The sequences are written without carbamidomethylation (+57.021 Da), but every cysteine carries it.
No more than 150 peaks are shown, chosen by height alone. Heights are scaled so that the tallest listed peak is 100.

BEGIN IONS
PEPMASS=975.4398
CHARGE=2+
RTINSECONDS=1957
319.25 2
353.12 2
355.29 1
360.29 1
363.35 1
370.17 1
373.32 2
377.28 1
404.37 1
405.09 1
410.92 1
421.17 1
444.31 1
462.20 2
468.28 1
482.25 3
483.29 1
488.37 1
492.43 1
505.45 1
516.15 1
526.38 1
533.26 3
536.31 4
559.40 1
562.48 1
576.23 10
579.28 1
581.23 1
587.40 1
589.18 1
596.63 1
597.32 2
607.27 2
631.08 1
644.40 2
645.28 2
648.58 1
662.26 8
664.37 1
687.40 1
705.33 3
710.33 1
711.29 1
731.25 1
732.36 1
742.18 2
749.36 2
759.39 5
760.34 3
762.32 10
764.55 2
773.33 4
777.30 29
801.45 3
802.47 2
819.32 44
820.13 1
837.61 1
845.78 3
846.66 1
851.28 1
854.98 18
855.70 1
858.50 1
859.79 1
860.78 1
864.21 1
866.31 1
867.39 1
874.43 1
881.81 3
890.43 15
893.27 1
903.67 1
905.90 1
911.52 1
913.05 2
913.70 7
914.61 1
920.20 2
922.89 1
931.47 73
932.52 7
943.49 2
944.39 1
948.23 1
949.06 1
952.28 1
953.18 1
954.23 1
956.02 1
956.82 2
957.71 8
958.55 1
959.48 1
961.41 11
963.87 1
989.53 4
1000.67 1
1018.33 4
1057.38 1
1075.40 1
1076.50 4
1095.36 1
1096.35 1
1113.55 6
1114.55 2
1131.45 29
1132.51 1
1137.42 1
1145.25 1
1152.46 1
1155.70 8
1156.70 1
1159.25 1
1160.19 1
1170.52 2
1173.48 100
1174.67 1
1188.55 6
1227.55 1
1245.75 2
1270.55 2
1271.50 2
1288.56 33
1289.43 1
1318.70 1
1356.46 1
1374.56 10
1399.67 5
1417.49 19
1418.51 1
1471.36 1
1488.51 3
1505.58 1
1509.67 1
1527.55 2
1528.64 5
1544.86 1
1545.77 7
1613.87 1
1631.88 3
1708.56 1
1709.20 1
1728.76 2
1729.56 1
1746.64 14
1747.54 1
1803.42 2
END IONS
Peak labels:
* 319.25 = y3
* 533.26 = b5
* 576.23 = y5
* 662.26 = b6
* 705.33 = y6
* 759.39 = b7-18
* 762.32 = y7
* 773.33 = y15^2
* 777.30 = b7
* 801.45 = y8-18
* 819.32 = y8
* 820.13 = y8 isotope
* 854.98 = y16^2
* 890.43 = y17^2
* 961.41 = b9
* 989.53 = y10
* 1018.33 = b10
* 1076.50 = y11
* 1113.55 = b11-18
* 1131.45 = b11
* 1132.51 = b11 isotope
* 1173.48 = y12
* 1174.67 = y12 isotope
* 1188.55 = b12
* 1288.56 = y13
* 1289.43 = y13 isotope
* 1374.56 = b14
* 1399.67 = y14-18
* 1417.49 = y14
* 1418.51 = y14 isotope
* 1488.51 = b15
* 1527.55 = y15-18
* 1528.64 = y15-17
* 1545.77 = y15
* 1631.88 = b16
* 1728.76 = b17-18
* 1729.56 = b17-18 isotope
* 1746.64 = b17
* 1747.54 = b17 isotope
Peptide matches:
1. GIAYQEDPSGLGGENE[+14.0157]DGK	fairly high, 90%
PTMs: methylation on E16; Chemical formula: C81H124N22O34; Theoretical neutral mass: 1948.8650 Da; Precursor error: +0.0 ppm; Intensity explained: 65%; Bonds covered: 16 of 18; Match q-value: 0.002; Measured neutral mass: 1948.865 Da; Order not shown by the fragments: G1-I2, G18-K19

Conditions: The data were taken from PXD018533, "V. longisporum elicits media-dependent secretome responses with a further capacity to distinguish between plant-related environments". Derived from Verticillium longisporum. Conditions of this sample: strain: Vl43; material: culture supernatant (exoproteome); medium: simulated xylem medium; time: 4 days in test medium after 4 days pre-culture. Proteins were subjected to digestion with trypsin. Peptides were fragmented with CID and the spectra were recorded on LTQ Orbitrap Velos. The fragment scans are low resolution (about ±0.5 m/z).